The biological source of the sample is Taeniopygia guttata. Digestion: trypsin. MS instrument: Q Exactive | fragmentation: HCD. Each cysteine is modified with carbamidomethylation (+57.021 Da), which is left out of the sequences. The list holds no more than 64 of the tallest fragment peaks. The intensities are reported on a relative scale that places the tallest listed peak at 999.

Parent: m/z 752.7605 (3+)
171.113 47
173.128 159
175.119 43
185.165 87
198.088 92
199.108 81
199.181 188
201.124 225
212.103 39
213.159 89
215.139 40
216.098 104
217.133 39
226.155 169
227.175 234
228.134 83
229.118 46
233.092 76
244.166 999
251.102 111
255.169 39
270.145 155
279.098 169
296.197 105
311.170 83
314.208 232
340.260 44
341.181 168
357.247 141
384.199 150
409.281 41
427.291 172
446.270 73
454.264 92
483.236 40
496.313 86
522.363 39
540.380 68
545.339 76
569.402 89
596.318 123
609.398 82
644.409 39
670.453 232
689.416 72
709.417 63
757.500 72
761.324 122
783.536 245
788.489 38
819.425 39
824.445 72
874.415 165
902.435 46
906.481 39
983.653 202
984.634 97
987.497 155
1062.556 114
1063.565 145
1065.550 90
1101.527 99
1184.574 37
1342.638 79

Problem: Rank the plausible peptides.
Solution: YDPTHFILNTASLLTVLIPK
How sure: 99%

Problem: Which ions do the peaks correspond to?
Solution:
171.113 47 ?
173.128 159 ?
175.119 43 ?
185.165 87 ?
198.088 92 ?
199.108 81 ?
199.181 188 ?
201.124 225 ?
212.103 39 ?
213.159 89 ?
215.139 40 ?
216.098 104 ?
217.133 39 ?
226.155 169 y2-H2O
227.175 234 ?
228.134 83 ?
229.118 46 ?
233.092 76 ?
244.166 999 y2
251.102 111 a2
255.169 39 ?
270.145 155 ?
279.098 169 b2
296.197 105 int SLL-H2O
311.170 83 ?
314.208 232 int SLL
340.260 44 ?
341.181 168 ?
357.247 141 y3
384.199 150 ?
409.281 41 ?
427.291 172 int LLTV
446.270 73 ?
454.264 92 ?
483.236 40 int PTHF
496.313 86 ?
522.363 39 ?
540.380 68 ?
545.339 76 ?
569.402 89 y5
596.318 123 int PTHFI
609.398 82 ?
644.409 39 ?
670.453 232 y6
689.416 72 ?
709.417 63 ?
757.500 72 ?
761.324 122 b6
783.536 245 y7
788.489 38 ?
819.425 39 ?
824.445 72 ?
874.415 165 b7
902.435 46 ?
906.481 39 ?
983.653 202 y9
984.634 97 ?
987.497 155 b8
1062.556 114 ?
1063.565 145 ?
1065.550 90 ?
1101.527 99 b9
1184.574 37 b10-H2O
1342.638 79 b12-H2O

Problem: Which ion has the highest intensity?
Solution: The ion y2 accounts for m/z 244.166: the last 2 residues (PK), charge 1+.